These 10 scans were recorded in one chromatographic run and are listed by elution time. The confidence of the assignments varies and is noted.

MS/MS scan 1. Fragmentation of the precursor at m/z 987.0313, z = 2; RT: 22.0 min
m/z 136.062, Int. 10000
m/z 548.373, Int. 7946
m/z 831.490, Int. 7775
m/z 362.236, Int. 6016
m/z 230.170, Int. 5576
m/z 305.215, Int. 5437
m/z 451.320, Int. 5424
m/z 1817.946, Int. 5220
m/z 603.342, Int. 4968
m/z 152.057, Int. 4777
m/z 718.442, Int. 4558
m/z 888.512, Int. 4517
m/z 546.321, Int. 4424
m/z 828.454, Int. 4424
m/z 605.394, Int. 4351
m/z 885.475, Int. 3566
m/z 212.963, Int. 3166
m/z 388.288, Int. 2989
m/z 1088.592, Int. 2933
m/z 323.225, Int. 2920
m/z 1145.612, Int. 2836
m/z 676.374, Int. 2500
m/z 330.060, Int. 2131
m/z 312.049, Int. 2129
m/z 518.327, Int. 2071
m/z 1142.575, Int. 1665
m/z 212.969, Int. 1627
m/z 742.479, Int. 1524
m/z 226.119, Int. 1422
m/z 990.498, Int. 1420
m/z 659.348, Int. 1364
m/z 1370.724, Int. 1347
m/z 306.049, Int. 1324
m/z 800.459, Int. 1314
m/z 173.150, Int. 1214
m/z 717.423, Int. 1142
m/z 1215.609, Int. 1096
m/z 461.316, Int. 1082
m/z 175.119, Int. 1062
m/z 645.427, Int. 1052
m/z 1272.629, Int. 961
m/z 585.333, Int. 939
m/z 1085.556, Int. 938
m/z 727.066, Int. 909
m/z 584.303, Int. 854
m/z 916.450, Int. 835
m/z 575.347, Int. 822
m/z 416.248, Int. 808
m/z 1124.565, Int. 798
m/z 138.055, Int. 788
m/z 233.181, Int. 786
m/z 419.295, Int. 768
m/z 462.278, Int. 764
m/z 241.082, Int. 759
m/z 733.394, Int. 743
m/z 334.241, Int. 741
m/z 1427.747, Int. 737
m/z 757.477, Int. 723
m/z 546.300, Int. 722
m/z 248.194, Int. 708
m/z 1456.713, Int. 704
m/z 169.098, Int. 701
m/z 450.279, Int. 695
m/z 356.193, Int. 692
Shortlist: {"(tmtpro)-GPSGPQGP(ox)SGP(ox)P(ox)GPK(tmtpro)": "likely"}
Marked peaks:
int PQ: 226.12
whole tag: 305.22
a1: 334.24
b1: 362.24
y1: 451.32
a3: 518.33
b3: 546.32
y2: 548.37
a4: 575.35
b4-H2O: 585.33
b4: 603.34
y3: 605.39
y4: 718.44
a6: 800.46
b6: 828.45
y5: 831.49
b7: 885.48
y6: 888.51
b9: 1085.56
y8: 1088.59
b10-H2O: 1124.57
b10: 1142.58
y9: 1145.61
y11: 1370.72
y12: 1427.75

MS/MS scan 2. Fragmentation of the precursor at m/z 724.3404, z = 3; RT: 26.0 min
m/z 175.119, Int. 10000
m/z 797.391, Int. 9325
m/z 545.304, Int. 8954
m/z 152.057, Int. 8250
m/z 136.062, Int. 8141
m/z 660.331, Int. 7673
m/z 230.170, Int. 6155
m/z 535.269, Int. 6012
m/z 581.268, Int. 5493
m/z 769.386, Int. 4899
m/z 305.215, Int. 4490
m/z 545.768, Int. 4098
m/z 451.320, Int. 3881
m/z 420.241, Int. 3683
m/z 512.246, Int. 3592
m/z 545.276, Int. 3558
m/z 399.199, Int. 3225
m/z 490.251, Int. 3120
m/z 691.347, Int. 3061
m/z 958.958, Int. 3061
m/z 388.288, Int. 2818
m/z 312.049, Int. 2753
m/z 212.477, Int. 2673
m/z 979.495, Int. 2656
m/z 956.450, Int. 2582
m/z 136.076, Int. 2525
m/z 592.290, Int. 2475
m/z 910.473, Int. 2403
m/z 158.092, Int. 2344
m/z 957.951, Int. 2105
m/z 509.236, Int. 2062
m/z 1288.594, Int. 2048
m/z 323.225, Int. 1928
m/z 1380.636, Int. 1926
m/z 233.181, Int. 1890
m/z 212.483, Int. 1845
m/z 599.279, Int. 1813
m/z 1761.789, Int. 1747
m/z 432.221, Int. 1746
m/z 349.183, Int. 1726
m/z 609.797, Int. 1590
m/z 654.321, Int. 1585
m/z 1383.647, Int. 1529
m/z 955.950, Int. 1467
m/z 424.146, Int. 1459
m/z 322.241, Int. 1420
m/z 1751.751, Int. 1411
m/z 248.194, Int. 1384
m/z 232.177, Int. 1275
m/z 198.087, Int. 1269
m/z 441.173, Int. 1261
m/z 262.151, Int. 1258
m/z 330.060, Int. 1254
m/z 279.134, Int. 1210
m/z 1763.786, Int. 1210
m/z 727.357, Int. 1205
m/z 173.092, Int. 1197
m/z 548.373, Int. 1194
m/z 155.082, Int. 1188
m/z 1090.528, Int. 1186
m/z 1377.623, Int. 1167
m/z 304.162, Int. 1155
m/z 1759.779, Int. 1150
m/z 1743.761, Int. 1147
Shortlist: {"(tmtpro)-DDGYS(ph)TK(tmtpro)DSYSSR at M+2": "possible", "(tmtpro)-DDGY(ph)STK(tmtpro)DSYSSR at M+2": "unlikely", "(tmtpro)-DDGYSTK(tmtpro)DS(ph)YSSR at M+2": "unlikely", "(tmtpro)-DDGYST(ph)K(tmtpro)DSYSSR at M+2": "unlikely"}
Marked peaks (top candidate):
imm. Y: 136.08
y1-NH3: 158.09
y1: 175.12
y2: 262.15
whole tag: 305.22
y3: 349.18
b1: 420.24
y4: 512.25
b2: 535.27
y5-H2O: 581.27
b3: 592.29
y5: 599.28

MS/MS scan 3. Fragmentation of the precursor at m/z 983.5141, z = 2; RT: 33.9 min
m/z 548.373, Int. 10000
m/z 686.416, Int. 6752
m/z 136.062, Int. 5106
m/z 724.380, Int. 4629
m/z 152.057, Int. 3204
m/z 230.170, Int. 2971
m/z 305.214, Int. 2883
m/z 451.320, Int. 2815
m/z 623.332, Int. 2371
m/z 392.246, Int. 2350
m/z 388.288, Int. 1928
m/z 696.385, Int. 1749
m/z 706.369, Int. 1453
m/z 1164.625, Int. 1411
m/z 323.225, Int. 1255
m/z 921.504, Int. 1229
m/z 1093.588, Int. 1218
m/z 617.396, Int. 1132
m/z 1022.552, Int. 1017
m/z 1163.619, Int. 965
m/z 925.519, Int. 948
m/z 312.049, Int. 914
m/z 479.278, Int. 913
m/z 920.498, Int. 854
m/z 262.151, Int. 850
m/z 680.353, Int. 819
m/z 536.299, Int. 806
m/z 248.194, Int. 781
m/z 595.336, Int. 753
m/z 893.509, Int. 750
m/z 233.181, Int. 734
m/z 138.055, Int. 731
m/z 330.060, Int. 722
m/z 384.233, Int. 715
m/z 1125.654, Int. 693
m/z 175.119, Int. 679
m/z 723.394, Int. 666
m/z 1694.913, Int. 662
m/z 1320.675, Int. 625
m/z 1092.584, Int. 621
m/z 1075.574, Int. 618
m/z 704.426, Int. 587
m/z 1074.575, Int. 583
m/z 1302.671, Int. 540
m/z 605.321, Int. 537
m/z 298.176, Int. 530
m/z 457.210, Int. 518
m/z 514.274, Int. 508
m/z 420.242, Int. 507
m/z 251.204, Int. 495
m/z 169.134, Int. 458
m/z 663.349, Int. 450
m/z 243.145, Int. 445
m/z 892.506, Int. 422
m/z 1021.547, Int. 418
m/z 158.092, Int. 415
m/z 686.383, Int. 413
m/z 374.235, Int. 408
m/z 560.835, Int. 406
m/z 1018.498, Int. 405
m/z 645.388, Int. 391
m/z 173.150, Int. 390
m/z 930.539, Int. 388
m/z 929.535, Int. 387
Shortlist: {"(tmtpro)-SSGSTPVTAASS(ph)PK(tmtpro) at M+1": "probable", "(tmtpro)-SSGSTPVTAAS(ph)SPK(tmtpro) at M+1": "unlikely"}
Marked peaks (top candidate):
int TPV: 298.18
whole tag: 305.21
b1: 392.25
y1: 451.32
b2: 479.28
b3: 536.30
y2: 548.37
a4: 595.34
b4-H2O: 605.32
y3-H3PO4: 617.40
b4: 623.33
a5: 696.39
y4-H3PO4: 704.43
b5-H2O: 706.37
b5: 724.38
a7: 892.51
a7 iso1: 893.51
b7: 920.50
b7 iso1: 921.50
b8: 1021.55
b8 iso1: 1022.55
b9-H2O: 1074.58
b9-H2O iso1: 1075.57
b9: 1092.58
b9 iso1: 1093.59
b10: 1163.62
b10 iso1: 1164.63

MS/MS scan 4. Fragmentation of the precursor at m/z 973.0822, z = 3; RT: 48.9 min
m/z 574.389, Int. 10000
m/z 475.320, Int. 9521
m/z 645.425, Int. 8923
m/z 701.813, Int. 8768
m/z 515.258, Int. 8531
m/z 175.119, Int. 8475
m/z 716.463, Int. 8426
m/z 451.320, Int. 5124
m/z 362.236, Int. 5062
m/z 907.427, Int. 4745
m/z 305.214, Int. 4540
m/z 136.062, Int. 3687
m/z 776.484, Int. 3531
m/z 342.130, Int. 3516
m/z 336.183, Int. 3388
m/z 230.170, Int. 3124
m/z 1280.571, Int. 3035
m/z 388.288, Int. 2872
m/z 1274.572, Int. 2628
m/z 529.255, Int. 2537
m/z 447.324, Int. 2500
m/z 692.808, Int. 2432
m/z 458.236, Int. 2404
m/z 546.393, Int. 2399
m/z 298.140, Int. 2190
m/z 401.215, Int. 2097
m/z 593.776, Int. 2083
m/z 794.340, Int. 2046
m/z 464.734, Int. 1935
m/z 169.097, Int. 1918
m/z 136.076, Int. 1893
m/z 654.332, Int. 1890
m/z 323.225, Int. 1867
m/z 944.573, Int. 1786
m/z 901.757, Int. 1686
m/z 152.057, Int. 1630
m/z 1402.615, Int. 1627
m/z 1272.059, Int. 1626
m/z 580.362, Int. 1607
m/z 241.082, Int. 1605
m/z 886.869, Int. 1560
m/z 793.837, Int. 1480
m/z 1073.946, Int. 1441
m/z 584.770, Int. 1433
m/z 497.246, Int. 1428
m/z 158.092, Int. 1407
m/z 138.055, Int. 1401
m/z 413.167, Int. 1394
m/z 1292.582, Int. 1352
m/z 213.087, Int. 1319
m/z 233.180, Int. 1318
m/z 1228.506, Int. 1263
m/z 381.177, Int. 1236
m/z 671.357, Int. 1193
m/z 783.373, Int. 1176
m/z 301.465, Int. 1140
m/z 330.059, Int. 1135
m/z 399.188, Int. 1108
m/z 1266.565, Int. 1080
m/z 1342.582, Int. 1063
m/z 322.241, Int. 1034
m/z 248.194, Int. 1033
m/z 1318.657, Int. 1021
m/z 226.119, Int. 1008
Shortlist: {"(tmtpro)-GLVAAYS(ph)GES(ph)DSEEEQERGGPER at M+1": "likely", "(tmtpro)-GLVAAY(ph)SGES(ph)DSEEEQERGGPER at M+1": "unlikely", "(tmtpro)-GLVAAYS(ph)GESDS(ph)EEEQERGGPER at M+1": "unlikely"}
Marked peaks (top candidate):
imm. Y: 136.08
y1-NH3: 158.09
y1: 175.12
whole tag: 305.21
y6(2+): 336.18
b1: 362.24
y3: 401.22
a2: 447.32
y4: 458.24
y8(2+): 464.73
b2: 475.32
y5-H2O: 497.25
y5: 515.26
y9(2+): 529.26
a3: 546.39
b3: 574.39
y10-H2O(2+): 584.77
y10(2+): 593.78
b4: 645.43
y6-NH3: 654.33
y6: 671.36
y12-H2O(2+): 692.81
y12(2+): 701.81
b5: 716.46
y7-NH3: 783.37
y14-H3PO4(2+): 793.84
y14-H3PO4(2+) iso1: 794.34
y16-H3PO4(2+): 886.87
y12: 1402.62

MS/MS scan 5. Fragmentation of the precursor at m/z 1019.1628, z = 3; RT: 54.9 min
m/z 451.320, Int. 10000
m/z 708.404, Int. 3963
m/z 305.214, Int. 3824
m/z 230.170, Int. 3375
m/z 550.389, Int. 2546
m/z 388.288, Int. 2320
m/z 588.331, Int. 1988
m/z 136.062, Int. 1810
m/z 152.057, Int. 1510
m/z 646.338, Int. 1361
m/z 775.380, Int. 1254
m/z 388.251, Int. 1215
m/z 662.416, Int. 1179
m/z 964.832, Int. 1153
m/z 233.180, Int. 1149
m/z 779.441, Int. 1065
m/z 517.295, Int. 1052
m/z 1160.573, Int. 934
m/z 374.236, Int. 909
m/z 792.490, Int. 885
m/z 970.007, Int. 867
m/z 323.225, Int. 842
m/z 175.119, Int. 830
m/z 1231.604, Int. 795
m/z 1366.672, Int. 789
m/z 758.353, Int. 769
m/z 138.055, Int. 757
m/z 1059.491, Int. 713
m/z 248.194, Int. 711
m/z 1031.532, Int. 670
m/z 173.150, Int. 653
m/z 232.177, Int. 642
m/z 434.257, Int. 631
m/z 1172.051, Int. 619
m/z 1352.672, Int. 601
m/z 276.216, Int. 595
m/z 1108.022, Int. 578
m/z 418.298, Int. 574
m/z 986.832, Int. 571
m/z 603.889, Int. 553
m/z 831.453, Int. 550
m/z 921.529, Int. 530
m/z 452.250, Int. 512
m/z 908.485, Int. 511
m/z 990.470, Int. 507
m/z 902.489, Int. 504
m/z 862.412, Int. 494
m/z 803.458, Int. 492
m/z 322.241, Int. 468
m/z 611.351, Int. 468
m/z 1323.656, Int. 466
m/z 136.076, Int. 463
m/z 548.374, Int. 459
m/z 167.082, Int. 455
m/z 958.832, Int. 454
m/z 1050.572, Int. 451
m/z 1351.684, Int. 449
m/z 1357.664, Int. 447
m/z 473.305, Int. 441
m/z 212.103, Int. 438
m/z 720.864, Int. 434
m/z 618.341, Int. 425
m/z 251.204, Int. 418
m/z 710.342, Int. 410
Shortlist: {"(tmtpro)-M(ox)EEES(ph)QSQGRDLTLEENQVK(tmtpro) at M+1": "possible", "(tmtpro)-M(ox)EEESQS(ph)QGRDLTLEENQVK(tmtpro) at M+1": "unlikely", "(tmtpro)-M(ox)EEESQSQGRDLT(ph)LEENQVK(tmtpro) at M+1": "unlikely"}
Marked peaks (top candidate):
whole tag: 305.21
y1: 451.32
b1: 452.25
b2-CH4SO: 517.30
y2: 550.39
b3-CH4SO: 646.34
b3: 710.34
b4-CH4SO: 775.38
y4: 792.49
y5: 921.53
y6: 1050.57

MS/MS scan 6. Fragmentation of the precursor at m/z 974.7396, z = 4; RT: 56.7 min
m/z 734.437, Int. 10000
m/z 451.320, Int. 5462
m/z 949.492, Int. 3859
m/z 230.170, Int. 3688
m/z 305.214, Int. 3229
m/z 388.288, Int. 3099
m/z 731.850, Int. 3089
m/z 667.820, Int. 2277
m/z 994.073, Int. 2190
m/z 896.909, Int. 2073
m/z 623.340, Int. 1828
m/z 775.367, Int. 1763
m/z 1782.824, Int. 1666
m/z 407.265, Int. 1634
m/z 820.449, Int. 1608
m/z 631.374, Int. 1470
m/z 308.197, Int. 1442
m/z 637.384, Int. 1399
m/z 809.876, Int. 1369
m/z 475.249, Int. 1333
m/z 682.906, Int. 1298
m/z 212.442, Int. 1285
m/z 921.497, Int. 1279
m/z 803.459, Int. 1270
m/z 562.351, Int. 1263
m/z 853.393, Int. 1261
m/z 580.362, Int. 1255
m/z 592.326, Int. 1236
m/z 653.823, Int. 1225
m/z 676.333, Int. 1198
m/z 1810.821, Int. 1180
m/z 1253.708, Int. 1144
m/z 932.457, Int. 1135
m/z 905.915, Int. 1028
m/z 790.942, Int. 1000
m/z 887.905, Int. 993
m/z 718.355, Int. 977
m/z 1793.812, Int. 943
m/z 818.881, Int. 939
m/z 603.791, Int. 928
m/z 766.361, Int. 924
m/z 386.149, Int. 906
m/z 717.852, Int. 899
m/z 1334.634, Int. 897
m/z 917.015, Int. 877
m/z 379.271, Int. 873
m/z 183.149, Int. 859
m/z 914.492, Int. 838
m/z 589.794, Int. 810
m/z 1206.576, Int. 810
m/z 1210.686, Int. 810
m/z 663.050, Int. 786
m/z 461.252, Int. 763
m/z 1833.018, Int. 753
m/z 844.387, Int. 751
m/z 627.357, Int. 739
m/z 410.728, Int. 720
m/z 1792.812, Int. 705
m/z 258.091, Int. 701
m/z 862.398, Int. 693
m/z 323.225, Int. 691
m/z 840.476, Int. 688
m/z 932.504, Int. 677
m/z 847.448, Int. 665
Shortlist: {"(tmtpro)-TREEEPC(cam)QQSSSSPPLVTDK(tmtpro)ES(ph)PGEK(tmtpro) at M+1": "confident"}
Marked peaks:
int PC(cam): 258.09
whole tag: 305.21
int PPL: 308.20
int PC(cam)Q: 386.15
int PPLV: 407.27
b4(2+): 410.73
y1: 451.32
b5(2+): 475.25
y2-H2O: 562.35
y2: 580.36
b7(2+): 603.79
int PPLVTD: 623.34
y3: 637.38
b8(2+): 667.82
y7-H3PO4(2+): 682.91
b9(2+): 731.85
y4: 734.44
b10-H2O(2+): 766.36
b10(2+): 775.37
y9-H3PO4(2+): 790.94
y5-H3PO4: 803.46
b11-H2O(2+): 809.88
b11(2+): 818.88
b4: 820.45
y10-H3PO4(2+): 840.48
b12-H2O(2+): 853.39
b12(2+): 862.40
b13-H2O(2+): 896.91
b13(2+): 905.92
a5: 921.50
b5-NH3: 932.46
y6-H3PO4: 932.50
b5: 949.49
y13-H3PO4(2+): 994.07
b7: 1206.58
b8: 1334.63
a13: 1782.82
b13-H2O: 1792.81
b13-H2O iso1: 1793.81
b13: 1810.82

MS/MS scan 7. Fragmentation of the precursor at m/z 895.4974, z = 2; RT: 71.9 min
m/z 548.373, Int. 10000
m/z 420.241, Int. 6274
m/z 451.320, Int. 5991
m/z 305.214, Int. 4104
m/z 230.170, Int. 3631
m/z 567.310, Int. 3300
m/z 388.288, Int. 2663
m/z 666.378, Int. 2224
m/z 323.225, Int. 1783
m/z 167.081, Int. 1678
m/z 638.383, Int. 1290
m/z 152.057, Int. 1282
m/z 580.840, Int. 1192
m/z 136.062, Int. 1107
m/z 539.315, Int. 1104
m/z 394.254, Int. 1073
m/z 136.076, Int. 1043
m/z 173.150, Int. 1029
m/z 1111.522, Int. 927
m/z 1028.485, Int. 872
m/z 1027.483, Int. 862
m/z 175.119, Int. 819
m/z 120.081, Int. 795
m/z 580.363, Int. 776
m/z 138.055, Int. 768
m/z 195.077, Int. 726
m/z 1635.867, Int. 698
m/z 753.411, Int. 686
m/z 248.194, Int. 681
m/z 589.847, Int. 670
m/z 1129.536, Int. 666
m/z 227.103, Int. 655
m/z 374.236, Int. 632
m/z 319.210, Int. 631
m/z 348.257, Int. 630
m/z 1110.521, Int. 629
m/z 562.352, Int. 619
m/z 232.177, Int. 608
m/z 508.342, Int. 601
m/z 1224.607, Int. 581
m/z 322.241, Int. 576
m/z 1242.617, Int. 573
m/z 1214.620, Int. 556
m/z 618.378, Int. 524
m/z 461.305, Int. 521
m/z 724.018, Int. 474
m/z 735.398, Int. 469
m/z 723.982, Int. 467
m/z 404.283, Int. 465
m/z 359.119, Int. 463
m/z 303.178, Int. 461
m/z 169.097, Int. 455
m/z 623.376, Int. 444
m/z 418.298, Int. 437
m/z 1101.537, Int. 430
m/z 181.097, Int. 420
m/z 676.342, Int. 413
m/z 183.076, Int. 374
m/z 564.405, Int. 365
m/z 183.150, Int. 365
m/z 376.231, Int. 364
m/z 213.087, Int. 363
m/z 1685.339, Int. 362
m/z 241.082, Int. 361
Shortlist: {"(tmtpro)-DFVSC(cam)NTLPK(tmtpro) at M+1": "confident"}
Marked peaks:
imm. F: 120.08
whole tag: 305.21
b1: 420.24
y1: 451.32
a2: 539.32
y2: 548.37
b2: 567.31
a3: 638.38
b3: 666.38
b4-H2O: 735.40
b4: 753.41
b6: 1027.48
b6 iso1: 1028.49
b7-H2O: 1110.52
b7-H2O iso1: 1111.52

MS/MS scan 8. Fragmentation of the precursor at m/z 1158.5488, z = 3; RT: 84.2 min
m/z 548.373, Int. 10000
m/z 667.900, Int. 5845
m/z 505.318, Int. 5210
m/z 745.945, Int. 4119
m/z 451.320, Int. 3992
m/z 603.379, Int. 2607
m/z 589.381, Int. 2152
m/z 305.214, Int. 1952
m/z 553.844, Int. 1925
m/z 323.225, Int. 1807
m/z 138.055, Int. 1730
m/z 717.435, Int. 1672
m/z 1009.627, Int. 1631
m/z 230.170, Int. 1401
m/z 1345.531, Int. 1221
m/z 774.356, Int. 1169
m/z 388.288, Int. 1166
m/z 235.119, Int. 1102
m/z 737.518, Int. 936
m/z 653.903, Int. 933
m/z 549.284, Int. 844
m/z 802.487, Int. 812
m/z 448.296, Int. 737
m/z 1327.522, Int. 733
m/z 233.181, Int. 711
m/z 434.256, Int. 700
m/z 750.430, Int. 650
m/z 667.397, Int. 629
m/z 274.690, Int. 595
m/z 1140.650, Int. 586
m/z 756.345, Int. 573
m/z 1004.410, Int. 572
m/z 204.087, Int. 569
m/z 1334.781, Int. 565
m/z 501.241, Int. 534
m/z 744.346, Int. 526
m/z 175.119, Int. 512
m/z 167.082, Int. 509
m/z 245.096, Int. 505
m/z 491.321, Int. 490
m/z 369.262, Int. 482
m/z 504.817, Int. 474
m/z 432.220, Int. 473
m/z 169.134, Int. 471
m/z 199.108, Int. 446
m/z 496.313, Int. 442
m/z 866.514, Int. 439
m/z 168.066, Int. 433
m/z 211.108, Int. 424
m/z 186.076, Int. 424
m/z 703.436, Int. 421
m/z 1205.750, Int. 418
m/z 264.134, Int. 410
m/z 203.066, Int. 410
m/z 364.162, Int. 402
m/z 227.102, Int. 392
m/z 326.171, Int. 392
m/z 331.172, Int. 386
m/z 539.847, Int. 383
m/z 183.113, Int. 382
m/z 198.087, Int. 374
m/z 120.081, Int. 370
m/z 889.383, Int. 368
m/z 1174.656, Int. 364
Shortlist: {"(tmtpro)-K(tmtpro)ASNPVEVGIQVT(ph)PEDDDC(cam)LSTS(ph)SR at M+1": "unlikely", "(tmtpro)-K(tmtpro)ASNPVEVGIQVTPEDDDC(cam)LS(ph)TS(ph)SR at M+1": "unlikely", "(tmtpro)-K(tmtpro)ASNPVEVGIQVT(ph)PEDDDC(cam)LSTSS(ph)R at M+1": "unlikely", "(tmtpro)-K(tmtpro)ASNPVEVGIQVTPEDDDC(cam)LS(ph)TSS(ph)R at M+1": "unlikely"}
Marked peaks (top candidate):
y1: 175.12
whole tag: 305.21
int PVE: 326.17
y3-H3PO4: 331.17
b1(2+): 369.26
y4-H3PO4: 432.22
b3(2+): 448.30
b4-H2O(2+): 496.31
b4(2+): 505.32
b5(2+): 553.84
b6(2+): 603.38
b7(2+): 667.90
b8(2+): 717.44
b1: 737.52
b9(2+): 745.95
b10(2+): 802.49
b11(2+): 866.51
b4: 1009.63
b6: 1205.75
b7: 1334.78

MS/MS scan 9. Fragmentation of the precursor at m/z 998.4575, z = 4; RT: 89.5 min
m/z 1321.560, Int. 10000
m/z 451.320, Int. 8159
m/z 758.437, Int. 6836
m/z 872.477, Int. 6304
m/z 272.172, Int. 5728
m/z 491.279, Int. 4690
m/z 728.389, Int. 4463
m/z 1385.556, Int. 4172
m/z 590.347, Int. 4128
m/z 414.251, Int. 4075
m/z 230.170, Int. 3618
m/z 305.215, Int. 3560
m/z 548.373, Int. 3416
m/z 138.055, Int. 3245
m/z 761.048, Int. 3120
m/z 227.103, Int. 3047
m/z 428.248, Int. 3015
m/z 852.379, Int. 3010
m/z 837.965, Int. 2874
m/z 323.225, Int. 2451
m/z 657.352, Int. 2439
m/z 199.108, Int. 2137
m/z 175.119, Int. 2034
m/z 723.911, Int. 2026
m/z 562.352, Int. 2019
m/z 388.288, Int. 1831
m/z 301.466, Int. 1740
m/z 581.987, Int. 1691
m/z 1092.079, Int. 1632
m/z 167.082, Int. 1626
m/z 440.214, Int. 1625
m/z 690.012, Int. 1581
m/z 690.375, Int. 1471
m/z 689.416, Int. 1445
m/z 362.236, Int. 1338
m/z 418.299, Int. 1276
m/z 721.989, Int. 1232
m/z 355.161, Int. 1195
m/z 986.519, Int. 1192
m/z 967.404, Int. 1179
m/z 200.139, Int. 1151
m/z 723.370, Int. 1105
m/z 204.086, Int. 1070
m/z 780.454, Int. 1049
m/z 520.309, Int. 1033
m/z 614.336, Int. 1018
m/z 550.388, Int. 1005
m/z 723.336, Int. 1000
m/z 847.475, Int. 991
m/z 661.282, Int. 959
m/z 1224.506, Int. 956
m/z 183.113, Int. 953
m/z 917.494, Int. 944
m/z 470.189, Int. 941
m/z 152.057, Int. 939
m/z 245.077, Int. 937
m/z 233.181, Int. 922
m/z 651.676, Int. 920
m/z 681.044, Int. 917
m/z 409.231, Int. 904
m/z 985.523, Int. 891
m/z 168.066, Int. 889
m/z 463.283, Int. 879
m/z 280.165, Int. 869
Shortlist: {"(tmtpro)-GEVVS(ph)PLANHRLDS(ph)PEVN(deam)IIPEQDEC(cam)M(ox)AHPR": "likely", "(tmtpro)-GEVVS(ph)PLANHRLDS(ph)PEVNIIPEQDEC(cam)M(ox)AHPR at M+1": "unlikely"}
Marked peaks (top candidate):
y1: 175.12
y2: 272.17
whole tag: 305.22
int PEQ: 355.16
b1: 362.24
y3: 409.23
a2: 463.28
int PEQD: 470.19
b2: 491.28
a3: 562.35
b3: 590.35
b4: 689.42
y6-CH4SO: 723.34
b11-H3PO4(2+): 723.91
b5-H3PO4: 758.44
b12-H3PO4(2+): 780.45
b13-H3PO4(2+): 837.97
y7-CH4SO: 852.38
y8-CH4SO: 967.40
y10-CH4SO: 1224.51
y11-CH4SO: 1321.56
y11: 1385.56

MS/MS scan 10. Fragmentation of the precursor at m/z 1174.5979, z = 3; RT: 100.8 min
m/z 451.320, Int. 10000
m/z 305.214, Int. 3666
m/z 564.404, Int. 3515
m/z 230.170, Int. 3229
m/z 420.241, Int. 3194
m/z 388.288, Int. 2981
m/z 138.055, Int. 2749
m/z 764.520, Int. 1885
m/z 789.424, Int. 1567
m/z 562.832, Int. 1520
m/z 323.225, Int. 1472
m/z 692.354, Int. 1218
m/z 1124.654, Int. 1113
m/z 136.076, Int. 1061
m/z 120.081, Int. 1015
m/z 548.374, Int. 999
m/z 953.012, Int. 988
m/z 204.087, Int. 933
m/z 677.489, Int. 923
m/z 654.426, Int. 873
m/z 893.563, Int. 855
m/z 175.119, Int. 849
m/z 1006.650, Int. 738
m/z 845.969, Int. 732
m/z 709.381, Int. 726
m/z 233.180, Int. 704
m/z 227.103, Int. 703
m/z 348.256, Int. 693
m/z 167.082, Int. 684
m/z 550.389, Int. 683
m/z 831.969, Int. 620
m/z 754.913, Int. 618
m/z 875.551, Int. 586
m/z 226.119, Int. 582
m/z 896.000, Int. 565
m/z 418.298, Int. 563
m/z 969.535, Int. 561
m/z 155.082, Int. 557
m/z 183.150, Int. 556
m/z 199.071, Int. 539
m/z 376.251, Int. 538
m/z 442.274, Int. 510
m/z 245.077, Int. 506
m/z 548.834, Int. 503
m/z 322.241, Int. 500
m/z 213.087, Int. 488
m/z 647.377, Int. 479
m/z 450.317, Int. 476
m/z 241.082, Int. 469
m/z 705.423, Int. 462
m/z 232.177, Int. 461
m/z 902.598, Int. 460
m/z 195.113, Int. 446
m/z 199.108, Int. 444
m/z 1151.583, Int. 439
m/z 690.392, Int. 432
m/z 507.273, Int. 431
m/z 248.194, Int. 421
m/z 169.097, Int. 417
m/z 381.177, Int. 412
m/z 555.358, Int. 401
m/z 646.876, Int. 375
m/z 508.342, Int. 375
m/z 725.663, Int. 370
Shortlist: {"(tmtpro)-DSGQK(tmtpro)PASES(ph)LVDETS(ph)DIESLLK(tmtpro) at M+1": "possible", "(tmtpro)-DSGQK(tmtpro)PASES(ph)LVDET(ph)SDIESLLK(tmtpro) at M+1": "unlikely"}
Marked peaks (top candidate):
int PA: 169.10
int DE: 245.08
whole tag: 305.21
b1: 420.24
y1: 451.32
b2: 507.27
b5(2+): 562.83
y2: 564.40
b7(2+): 646.88
b7(2+) iso1: 647.38
y3: 677.49
b8(2+): 690.39
b4: 692.35
int SGQK(tmtpro): 705.42
b9(2+): 754.91
y4: 764.52
b10-H3PO4(2+): 789.42
b11-H3PO4(2+): 845.97
y5-H2O: 875.55
y5: 893.56
b13-H3PO4(2+): 953.01
y6: 1006.65
b5: 1124.65

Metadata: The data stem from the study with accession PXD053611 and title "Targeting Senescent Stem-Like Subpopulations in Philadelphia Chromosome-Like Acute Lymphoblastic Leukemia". Species of origin: Mus musculus. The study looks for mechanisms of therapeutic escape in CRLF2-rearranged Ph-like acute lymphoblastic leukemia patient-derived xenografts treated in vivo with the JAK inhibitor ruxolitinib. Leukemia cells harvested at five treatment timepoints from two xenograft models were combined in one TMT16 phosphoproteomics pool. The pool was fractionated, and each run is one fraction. Conditions of this sample: run type: fraction series; material: leukemia cells from xenograft; health: CRLF2-rearranged Ph-like B-cell acute lymphoblastic leukemia; treatment: ruxolitinib in vivo; extract: TiO2 phosphopeptide enrichment; mixed channels: ruxolitinib 0, 3, 7, 28, 56 days in two xenograft models; fraction: 14. Enzyme used for proteolysis: trypsin. Fragment spectra were generated by HCD and measured on Q Exactive HF.